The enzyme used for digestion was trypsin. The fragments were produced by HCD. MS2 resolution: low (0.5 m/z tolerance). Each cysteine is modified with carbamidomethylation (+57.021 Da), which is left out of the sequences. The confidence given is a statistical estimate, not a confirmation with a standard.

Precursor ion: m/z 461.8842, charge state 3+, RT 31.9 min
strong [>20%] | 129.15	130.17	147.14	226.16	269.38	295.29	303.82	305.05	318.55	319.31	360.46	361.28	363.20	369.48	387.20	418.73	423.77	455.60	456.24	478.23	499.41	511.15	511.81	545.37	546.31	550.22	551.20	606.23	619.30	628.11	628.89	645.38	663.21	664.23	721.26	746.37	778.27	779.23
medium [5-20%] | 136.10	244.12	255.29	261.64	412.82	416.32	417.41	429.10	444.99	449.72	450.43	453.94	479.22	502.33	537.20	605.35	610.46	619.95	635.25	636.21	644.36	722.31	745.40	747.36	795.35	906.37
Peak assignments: y1 +K = 147.14, y3 +SE = 363.20, y4 +N[Deamidated] = 478.23, y5 +K = 606.23, y5^2 = 303.82, y6 +D = 721.26, y6^2 = 361.28, y8^2 +YL = 499.41, y10^3 +RD = 423.77, b3 +DRD = 387.20, b4 +Y = 550.22, b6 +LD = 778.27, b7 +K = 906.37, b7^2 = 453.94, b8^2 +N[Deamidated] = 511.15, b10^2 +SE = 619.30, y1-H2O = 129.15, b8-H2O^2 = 502.33, b10-H2O^2 = 610.46, a2 = 244.12, p-H2O^3 = 456.24, immonium Y = 136.10, y4 M+1 = 479.22, b4 M+1 = 551.20, y6 M+1 = 722.31, b6 M+1 = 779.23
Suggested sequence: DRDYLDKN[Deamidated]SEK - near certain
Modified residues: deamidation on N8 | Error: -0.4 ppm | Explained intensity: 53% | Backbone bonds with an ion: 8 of 10 | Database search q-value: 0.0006 | Residues the ladder does not order: R2-D3, S9-E10